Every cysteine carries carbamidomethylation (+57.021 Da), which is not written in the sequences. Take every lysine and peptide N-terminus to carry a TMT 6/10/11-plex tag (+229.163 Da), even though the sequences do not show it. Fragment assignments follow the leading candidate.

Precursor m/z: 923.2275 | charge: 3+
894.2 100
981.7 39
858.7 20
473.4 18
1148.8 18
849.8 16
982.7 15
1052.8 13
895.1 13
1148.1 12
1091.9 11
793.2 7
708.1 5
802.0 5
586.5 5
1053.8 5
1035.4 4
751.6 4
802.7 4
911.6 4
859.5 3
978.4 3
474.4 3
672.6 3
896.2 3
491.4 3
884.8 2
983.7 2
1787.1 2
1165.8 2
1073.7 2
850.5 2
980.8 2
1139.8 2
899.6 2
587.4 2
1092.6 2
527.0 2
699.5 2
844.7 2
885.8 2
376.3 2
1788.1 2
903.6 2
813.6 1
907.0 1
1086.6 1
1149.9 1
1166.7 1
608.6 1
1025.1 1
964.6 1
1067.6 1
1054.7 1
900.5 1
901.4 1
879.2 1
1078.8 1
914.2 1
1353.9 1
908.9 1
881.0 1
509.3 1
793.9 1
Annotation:
894.2	b13++
981.7	y7
858.7	b12++
473.4	y2
849.8	b12-H2O++
982.7	y7 isotope
1052.8	y8
1148.1	b18++
1091.9	b17++
793.2	b11-H2O++
708.1	b9++
802.0	b11++
586.5	y3
1053.8	y8 isotope
1035.4	b16++
751.6	b10++
978.4	b15++
474.4	y2 isotope
672.6	b8++
491.4	y7++
884.8	y6
1787.1	b13
1165.8	y9
885.8	y6 isotope
1788.1	b13 isotope
1166.7	y9 isotope
Candidate: KQQSTALQASTLAPANLLPK (almost certain, 99%)
Monoisotopic mass: 2766.6576 Da; Error: +1.1 ppm; Explained intensity: 77%; Taxon: Homo sapiens; Measured neutral mass: 2766.661 Da; Residues whose order the peaks leave open: K1-Q8, P19-K20

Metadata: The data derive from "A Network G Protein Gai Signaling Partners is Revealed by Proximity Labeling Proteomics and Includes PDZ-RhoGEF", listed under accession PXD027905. The sample was prepared from Homo sapiens. enzyme=trypsin. Instrument: Orbitrap Fusion (fragmentation by CID). Fragment masses are of low resolution, good to about 0.5 m/z.